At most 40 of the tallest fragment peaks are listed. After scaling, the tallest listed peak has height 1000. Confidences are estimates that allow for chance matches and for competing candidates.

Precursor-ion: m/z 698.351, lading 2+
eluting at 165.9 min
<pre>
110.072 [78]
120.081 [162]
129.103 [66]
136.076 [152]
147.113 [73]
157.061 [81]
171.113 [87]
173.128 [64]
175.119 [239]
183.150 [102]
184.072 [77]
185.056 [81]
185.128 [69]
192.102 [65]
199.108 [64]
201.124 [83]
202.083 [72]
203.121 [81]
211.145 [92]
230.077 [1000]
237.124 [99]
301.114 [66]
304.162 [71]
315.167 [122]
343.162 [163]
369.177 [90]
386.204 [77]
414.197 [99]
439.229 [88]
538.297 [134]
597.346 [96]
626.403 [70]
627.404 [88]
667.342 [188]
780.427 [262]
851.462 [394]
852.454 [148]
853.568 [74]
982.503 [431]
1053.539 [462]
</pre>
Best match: NN[Deamidated]IAMALEVTYR (55%) / N[Deamidated]NIAMALEVTYR (45%)
The fragments leave the site open.
Protein match: ATP synthase peripheral stalk subunit b, mitochondrial (ATP5PB, P24539)
Protein positions: 172-183
Taxon: Homo sapiens
Neutral mass: 1394.687 Da
Matched peaks, taking the likeliest candidate:
- b2, 230.077
- y9, 1053.539
- y8, 982.503
- y7, 851.462
- y6, 780.427
- y1, 175.119
- y5, 667.342
- b3, 343.162
- imm Y, 136.076
- y4, 538.297
- a3, 315.167
- b4, 414.197
- y3, 439.229
- internal VT, 201.124
- a4, 386.204
- a2, 202.083
- internal IA, 185.128
- internal VT-CO, 173.128

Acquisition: The biological material was derived from Homo sapiens. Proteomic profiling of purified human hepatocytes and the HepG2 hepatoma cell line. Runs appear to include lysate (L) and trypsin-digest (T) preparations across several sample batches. The sample: method: Q Exactive, LC-MS/MS. The peptides result from digestion with trypsin. Fragmentation mode: HCD.